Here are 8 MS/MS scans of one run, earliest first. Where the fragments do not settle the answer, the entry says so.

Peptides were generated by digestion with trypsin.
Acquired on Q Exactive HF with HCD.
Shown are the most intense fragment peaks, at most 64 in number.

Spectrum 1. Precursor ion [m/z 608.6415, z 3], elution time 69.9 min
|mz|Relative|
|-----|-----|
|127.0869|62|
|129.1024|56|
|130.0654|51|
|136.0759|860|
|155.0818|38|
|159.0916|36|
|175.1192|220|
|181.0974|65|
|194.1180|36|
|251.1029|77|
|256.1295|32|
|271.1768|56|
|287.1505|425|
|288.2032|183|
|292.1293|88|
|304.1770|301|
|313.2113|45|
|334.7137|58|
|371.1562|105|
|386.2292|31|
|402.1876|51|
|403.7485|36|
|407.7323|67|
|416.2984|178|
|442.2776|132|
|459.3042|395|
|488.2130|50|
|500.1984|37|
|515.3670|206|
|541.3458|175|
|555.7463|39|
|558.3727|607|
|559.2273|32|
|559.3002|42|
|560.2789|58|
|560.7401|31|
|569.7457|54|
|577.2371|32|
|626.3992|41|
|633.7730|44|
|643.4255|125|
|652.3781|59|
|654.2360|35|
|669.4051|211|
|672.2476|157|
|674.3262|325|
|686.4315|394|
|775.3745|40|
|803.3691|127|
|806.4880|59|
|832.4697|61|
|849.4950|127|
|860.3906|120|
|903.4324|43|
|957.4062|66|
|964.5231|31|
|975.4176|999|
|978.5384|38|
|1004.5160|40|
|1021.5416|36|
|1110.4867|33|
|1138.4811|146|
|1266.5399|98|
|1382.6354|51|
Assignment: FRPGTDEGDYQVK(carb)LR 0.90
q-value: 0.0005
Observed mass: 1822.903 Da
Order not shown by the fragments: F1-R2, P3-T5
Peak labels: y1+ 175.1192, y2+ 288.2032, y3+ 459.3042, y4+ 558.3727, y5+ 686.4315, y6+ 849.4950, y7+ 964.5231, y8+ 1021.5416, b2+ 304.1770, b5+ 559.3002, b6+ 674.3262, b7+ 803.3691, b7++ 402.1876, b8+ 860.3906, b9+ 975.4176, b9++ 488.2130, b10+ 1138.4811, b10++ 569.7457, b11+ 1266.5399, b11++ 633.7730, y2-NH3+ 271.1768, y3-NH3+ 442.2776, y4-NH3+ 541.3458, y5-NH3+ 669.4051, y6-NH3+ 832.4697, y8-NH3+ 1004.5160, b2-NH3+ 287.1505, b9-H2O+ 957.4062, b10-H2O++ 560.7401, a7+ 775.3745, a10+ 1110.4867, int(PG-CO) 127.0869, int(PG) 155.0818, int(PGT) 256.1295, int(YQ) 292.1293, int(PGTD) 371.1562, int(PGTDE) 500.1984, immonium Y 136.0759

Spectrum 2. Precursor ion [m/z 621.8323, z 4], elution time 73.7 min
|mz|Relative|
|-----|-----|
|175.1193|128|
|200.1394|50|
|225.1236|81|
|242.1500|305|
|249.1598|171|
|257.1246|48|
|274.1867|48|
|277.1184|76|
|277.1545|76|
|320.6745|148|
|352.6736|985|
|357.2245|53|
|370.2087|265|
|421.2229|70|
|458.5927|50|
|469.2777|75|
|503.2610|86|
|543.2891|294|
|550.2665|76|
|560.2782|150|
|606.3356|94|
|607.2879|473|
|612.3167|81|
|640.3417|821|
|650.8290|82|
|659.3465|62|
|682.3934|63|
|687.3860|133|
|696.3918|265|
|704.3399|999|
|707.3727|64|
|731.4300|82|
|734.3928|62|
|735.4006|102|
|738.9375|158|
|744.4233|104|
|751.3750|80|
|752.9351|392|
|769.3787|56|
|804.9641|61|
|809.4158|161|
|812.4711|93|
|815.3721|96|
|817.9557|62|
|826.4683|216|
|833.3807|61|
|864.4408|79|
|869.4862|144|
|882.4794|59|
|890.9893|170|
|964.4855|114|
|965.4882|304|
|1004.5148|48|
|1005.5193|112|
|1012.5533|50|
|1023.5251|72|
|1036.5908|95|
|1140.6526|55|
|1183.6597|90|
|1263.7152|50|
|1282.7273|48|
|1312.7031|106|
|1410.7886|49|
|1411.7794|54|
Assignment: LQQVGDKPRPK(carb)TLFEPGEM(ox)VR 0.45; or LQQVGDK(carb)PRPKTLFEPGEM(ox)VR 0.35
The peaks do not settle the modification site.
Observed mass: 2483.300 Da
Peak labels (best match): y1+ 175.1193, y2+ 274.1867, y3+ 421.2229, y4+ 550.2665, y5+ 607.2879, y6+ 704.3399, y6++ 352.6736, y7+ 833.3807, b2+ 242.1500, b3+ 370.2087, b4+ 469.2777, b12++ 696.3918, b13++ 752.9351, b14++ 826.4683, b15++ 890.9893, y3-CH4SO+ 357.2245, y5-CH4SO+ 543.2891, y6-CH4SO+ 640.3417, y6-CH4SO++ 320.6745, y7-CH4SO+ 769.3787, y7-H2O+ 815.3721, b2-NH3+ 225.1236, b12-H2O++ 687.3860, b13-NH3++ 744.4233, b14-NH3++ 817.9557, b15-NH3++ 882.4794, int(QQ) 257.1246, int(FE) 277.1184

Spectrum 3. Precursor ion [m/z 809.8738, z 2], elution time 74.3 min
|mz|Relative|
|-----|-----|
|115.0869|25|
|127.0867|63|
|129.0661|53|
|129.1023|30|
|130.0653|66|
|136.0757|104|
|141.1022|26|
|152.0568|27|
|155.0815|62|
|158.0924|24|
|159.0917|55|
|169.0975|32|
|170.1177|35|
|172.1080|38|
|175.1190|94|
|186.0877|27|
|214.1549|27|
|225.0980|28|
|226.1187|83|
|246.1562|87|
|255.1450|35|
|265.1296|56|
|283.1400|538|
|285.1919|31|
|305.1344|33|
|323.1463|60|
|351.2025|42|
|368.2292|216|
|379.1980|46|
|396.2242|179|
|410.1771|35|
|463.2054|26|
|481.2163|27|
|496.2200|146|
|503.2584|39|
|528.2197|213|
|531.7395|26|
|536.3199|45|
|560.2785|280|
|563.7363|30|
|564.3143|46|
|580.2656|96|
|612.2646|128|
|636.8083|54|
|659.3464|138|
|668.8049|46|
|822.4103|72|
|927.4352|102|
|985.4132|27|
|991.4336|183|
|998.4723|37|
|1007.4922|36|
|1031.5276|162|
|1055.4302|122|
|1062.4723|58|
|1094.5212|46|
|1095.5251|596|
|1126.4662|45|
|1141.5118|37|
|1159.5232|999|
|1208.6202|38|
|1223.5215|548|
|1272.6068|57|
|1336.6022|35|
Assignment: GPQLPAPNM(ox)LM(diox)MDR 0.20; or GPQLPAPNM(ox)LMM(diox)DR 0.10; or GPQLPAPNMLM(diox)M(ox)DR 0.10
The peaks do not settle the modification site.
Observed mass: 1617.733 Da
Peak labels (best match): y1+ 175.1190, y8+ 1055.4302, y8++ 528.2197, y9+ 1126.4662, y9++ 563.7363, y10+ 1223.5215, y10++ 612.2646, y11+ 1336.6022, y11++ 668.8049, b2+ 155.0815, b3+ 283.1400, b4+ 396.2242, b6+ 564.3143, y1-NH3+ 158.0924, y8-CH4SO+ 991.4336, y8-CH4SO++ 496.2200, y9-CH4SO+ 1062.4723, y9-CH4SO++ 531.7395, y10-CH4SO+ 1159.5232, y10-CH4SO++ 580.2656, y11-CH4SO+ 1272.6068, y11-CH4SO++ 636.8083, b3-H2O+ 265.1296, b4-NH3+ 379.1980, a2+ 127.0867, a3+ 255.1450, a4+ 368.2292, a6+ 536.3199

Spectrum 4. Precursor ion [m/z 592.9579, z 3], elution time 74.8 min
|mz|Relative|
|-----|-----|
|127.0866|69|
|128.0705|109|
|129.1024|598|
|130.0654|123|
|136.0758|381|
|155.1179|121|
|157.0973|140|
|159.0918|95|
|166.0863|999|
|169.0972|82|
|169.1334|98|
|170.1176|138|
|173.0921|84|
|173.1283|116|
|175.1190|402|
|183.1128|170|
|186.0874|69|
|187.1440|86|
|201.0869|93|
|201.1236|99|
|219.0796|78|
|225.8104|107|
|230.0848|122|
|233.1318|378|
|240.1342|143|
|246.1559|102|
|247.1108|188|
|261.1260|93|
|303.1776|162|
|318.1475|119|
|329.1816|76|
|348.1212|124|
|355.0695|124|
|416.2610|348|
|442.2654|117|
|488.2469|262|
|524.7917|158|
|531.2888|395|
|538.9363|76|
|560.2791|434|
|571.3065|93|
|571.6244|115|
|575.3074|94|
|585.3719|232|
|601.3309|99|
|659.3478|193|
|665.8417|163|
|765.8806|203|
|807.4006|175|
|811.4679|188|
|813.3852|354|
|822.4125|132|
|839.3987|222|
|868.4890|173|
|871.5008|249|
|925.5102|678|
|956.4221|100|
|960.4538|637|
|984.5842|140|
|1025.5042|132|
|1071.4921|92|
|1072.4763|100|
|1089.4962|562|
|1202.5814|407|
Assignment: VM(ox)AEKLEFN(-nh3)GQDLQR 0.70
Observed mass: 1775.852 Da
Peak labels: y1+ 175.1190, y2+ 303.1776, y3+ 416.2610, y4+ 531.2888, y5+ 659.3478, y7+ 813.3852, y8+ 960.4538, y9+ 1089.4962, y10+ 1202.5814, y11++ 665.8417, y13++ 765.8806, y14++ 839.3987, b2+ 247.1108, b3+ 318.1475, y9-H2O+ 1071.4921, y9-NH3+ 1072.4763, y14-CH4SO++ 807.4006, b2-CH4SO+ 183.1128, precursor-CH4SO+++ 571.6244, int(AEK) 329.1816, int(M(ox)AE) 348.1212, int(AEKL) 442.2654

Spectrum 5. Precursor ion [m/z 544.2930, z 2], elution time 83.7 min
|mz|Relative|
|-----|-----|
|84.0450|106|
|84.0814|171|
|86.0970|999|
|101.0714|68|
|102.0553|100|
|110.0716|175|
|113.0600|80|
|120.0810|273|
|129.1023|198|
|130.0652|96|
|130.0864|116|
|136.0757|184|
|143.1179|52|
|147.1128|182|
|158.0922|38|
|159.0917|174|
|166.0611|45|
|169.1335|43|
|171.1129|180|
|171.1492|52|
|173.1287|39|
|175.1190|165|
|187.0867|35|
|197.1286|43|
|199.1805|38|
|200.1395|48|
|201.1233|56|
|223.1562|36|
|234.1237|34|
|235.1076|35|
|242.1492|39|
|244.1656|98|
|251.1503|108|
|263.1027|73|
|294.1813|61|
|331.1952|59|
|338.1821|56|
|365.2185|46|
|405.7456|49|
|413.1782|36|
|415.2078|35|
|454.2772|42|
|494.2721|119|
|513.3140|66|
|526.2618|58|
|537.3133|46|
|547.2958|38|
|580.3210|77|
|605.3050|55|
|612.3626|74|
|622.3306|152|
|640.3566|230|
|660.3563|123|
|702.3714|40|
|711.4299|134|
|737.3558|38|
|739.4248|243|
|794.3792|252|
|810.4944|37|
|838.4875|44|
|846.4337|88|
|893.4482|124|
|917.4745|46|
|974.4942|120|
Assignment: LGAWDTLAP(ox)K 0.35; or LGAW(ox)DTLAPK 0.05
The peaks do not settle the modification site.
Observed mass: 1086.571 Da
Peak labels (best match): y1+ 147.1128, y3+ 331.1952, y6+ 660.3563, y7+ 846.4337, y8+ 917.4745, y9+ 974.4942, b2+ 171.1129, b3+ 242.1492, y1-H2O+ 129.1023, y1-NH3+ 130.0864, y7-NH3++ 415.2078, a2+ 143.1179, immonium K-NH3 84.0814, immonium L/I 86.0970, immonium W 159.0917

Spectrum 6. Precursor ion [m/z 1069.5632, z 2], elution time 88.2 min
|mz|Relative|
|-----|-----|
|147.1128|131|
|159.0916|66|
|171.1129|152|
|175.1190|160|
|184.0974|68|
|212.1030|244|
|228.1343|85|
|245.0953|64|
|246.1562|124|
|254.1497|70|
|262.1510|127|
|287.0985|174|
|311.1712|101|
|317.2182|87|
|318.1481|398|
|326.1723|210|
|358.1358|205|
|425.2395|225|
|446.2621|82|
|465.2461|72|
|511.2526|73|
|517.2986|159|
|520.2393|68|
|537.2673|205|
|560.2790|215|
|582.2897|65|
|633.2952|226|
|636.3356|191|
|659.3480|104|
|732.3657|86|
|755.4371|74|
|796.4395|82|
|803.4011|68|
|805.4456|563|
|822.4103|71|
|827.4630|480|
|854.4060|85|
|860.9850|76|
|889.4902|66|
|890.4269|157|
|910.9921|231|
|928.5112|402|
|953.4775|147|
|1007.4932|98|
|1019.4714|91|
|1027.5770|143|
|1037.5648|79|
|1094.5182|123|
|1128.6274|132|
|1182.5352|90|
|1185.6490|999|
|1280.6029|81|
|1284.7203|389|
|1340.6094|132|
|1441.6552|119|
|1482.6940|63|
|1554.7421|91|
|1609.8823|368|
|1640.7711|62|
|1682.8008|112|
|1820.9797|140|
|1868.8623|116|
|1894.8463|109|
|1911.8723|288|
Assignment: GLM(ox)PNPK(succ)VGTVTPNVAEAVK 0.90
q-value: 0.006
Observed mass: 2137.112 Da
Order not shown by the fragments: G1-L2, P4-N5, P6-K7, P13-V15, A18-V19
Peak labels: y1+ 147.1128, y3+ 317.2182, y4+ 446.2621, y5+ 517.2986, y8+ 827.4630, y9+ 928.5112, y10+ 1027.5770, y11+ 1128.6274, y12+ 1185.6490, y13+ 1284.7203, y15+ 1609.8823, y15++ 805.4456, y17+ 1820.9797, y17++ 910.9921, b2+ 171.1129, b3+ 318.1481, b7+ 854.4060, b8+ 953.4775, y15-H2O++ 796.4395, b3-CH4SO+ 254.1497, b5-CH4SO+ 465.2461, b10-NH3+ 1094.5182, precursor-CH4SO++ 1037.5648, int(PN) 212.1030, int(M(ox)P) 245.0953, int(PNV) 311.1712, int(PK(succ)) 326.1723, int(PK(succ)V) 425.2395, int(PNVAE) 511.2526, int(PNPK(succ)) 537.2673, int(PNVAEA) 582.2897, int(PNPK(succ)V) 636.3356

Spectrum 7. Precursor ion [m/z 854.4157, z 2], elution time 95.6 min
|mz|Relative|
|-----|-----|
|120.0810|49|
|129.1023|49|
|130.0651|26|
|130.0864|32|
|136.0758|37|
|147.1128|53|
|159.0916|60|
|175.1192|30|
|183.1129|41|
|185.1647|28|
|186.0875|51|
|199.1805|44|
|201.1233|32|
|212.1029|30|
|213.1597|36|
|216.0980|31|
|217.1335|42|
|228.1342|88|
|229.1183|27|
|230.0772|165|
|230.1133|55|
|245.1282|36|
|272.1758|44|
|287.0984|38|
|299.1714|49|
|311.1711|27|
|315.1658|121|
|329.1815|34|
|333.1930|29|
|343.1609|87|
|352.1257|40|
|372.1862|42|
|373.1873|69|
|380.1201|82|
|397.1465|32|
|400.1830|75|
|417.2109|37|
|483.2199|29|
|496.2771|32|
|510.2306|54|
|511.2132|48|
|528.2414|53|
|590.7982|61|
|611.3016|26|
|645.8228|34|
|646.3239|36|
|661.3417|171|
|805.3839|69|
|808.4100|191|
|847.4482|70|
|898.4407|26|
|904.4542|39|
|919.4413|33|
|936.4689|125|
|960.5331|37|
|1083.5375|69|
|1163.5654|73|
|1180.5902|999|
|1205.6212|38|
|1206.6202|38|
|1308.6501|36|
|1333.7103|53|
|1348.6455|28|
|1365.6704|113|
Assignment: GGDLGQPFQFKNFRD(-h2o) 0.70
Observed mass: 1706.817 Da
Peak labels: y5+ 661.3417, y6+ 808.4100, y7+ 936.4689, y8+ 1083.5375, y9+ 1180.5902, y9++ 590.7982, y10+ 1308.6501, y11+ 1365.6704, b3+ 230.0772, b4+ 343.1609, b5+ 400.1830, b6+ 528.2414, y7-NH3+ 919.4413, y9-NH3+ 1163.5654, y10-H2O++ 645.8228, y11-NH3+ 1348.6455, b6-H2O+ 510.2306, b6-NH3+ 511.2132, a4+ 315.1658, a5+ 372.1862, int(GQ) 186.0875, int(DL-CO) 201.1233, int(PF-CO) 217.1335, int(DL) 229.1183, int(PF) 245.1282, int(LGQ) 299.1714, int(QPF) 373.1873, immonium F 120.0810, y10-H2O++ isotope 646.3239

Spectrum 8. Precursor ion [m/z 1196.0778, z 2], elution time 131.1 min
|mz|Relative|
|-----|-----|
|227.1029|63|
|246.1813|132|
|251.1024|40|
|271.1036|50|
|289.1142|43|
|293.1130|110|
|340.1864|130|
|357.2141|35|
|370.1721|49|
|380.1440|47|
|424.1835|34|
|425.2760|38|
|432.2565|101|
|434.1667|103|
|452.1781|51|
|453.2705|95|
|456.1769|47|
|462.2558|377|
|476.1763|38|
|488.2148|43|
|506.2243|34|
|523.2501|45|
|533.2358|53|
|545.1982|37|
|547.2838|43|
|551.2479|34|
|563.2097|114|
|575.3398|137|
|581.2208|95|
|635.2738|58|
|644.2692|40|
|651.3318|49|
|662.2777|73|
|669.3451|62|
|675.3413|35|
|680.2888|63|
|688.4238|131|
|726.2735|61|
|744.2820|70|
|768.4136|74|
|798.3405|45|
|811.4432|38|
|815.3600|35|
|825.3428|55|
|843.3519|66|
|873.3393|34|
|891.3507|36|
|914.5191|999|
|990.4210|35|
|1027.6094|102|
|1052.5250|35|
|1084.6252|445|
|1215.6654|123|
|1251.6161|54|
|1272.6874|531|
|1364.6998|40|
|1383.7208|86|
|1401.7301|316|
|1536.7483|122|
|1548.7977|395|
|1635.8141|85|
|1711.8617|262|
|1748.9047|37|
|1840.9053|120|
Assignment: unassigned
Observed mass: 2390.141 Da